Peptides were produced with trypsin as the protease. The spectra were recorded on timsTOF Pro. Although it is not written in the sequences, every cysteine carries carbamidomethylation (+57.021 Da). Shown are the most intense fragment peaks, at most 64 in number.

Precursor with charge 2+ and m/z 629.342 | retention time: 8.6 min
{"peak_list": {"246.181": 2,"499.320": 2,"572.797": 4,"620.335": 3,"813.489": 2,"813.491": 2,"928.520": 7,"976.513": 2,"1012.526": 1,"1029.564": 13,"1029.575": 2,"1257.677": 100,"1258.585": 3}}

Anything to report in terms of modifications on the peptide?
Yes (deamidation on N4).

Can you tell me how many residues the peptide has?
It has 12 residues.

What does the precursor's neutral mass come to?
Neutral mass = 2 × (m/z − 1.00728) = 1256.669 Da.

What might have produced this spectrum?
IDTN[Deamidated]GTRPGVVK
P(correct): 98%

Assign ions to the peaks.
{"y2+ +VK": 246.18, "y5+ +PGV": 499.32, "y8+ +GTR": 813.49, "y9+ +N[Deamidated]": 928.52, "y10+ +T": 1029.56, "y11++ +D": 572.80, "y10-NH3+": 1012.53, "prec-H2O++": 620.34, "prec+": 1257.68}

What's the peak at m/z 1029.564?
The peak at m/z 1029.564 is y10+: the last 10 residues (TNGTRPGVVK), charge 1+.

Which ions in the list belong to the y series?
y2, y5, y8, y9, y10 and y11.

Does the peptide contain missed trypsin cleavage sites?
Missed cleavages: none.